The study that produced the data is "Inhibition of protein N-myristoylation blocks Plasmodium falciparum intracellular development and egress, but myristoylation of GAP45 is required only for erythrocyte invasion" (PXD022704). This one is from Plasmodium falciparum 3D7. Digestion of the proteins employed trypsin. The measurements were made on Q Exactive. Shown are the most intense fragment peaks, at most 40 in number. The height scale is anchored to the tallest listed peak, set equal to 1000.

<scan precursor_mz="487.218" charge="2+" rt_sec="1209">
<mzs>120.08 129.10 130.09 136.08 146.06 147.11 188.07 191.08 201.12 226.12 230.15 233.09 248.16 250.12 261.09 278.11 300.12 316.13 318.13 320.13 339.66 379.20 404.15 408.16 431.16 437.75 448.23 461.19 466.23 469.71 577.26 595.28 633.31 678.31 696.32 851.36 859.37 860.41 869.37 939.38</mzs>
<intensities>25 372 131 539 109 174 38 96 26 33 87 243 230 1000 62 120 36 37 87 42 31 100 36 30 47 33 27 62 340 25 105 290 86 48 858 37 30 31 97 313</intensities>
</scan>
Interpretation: NYTESMTK (confidence 99%)
PTMs: none; Elemental formula: C40H64N10O16S; Calculated mass: 972.4222 Da; Intensity explained: 77%; Backbone bonds with an ion: 7 of 7; Measured neutral mass: 972.421 Da
Explained peaks:
129.10 → y1-18
130.09 → y1-17
136.08 → immonium Y
147.11 → y1
230.15 → y2-18
248.16 → y2
250.12 → a2
261.09 → b2-17
278.11 → b2
300.12 → int. TES-18
318.13 → int. TES
320.13 → int. SMT
339.66 → y6-18^2
379.20 → y3
448.23 → y4-18
466.23 → y4
577.26 → y5-18
595.28 → y5
678.31 → y6-18
696.32 → y6
859.37 → y7